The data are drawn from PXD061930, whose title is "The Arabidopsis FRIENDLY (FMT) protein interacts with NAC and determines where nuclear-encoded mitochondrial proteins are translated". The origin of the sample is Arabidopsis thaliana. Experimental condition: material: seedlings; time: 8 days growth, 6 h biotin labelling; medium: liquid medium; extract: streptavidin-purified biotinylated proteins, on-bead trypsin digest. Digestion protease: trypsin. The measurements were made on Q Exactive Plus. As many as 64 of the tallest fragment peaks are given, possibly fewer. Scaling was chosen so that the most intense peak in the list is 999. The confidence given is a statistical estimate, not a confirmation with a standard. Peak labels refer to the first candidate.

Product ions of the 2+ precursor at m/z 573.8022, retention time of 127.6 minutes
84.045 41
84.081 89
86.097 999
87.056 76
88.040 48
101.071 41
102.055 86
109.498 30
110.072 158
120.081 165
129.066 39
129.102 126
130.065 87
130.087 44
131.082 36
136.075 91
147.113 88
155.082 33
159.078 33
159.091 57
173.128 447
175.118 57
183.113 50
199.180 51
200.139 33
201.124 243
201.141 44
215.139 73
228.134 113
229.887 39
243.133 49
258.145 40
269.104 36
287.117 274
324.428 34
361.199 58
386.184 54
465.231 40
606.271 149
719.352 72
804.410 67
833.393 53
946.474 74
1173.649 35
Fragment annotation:
287.117,y2
386.184,y3
606.271,y5
719.352,y6
833.393,y7
946.474,y8
201.124,b2
269.104,y2-H2O
465.231,y8-NH3++
183.113,b2-H2O
173.128,a2
200.139,internal LN-CO
228.134,internal LN
86.097,imm. L/I
87.056,imm. N
110.072,imm. H
136.075,imm. Y
Candidates, best first: {"SLLNLGYVHM": 0.99}
Modifications: none; Monoisotopic mass: 1145.5903 Da; Intensity explained: 65%; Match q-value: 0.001; Termini: one end was not made by the enzyme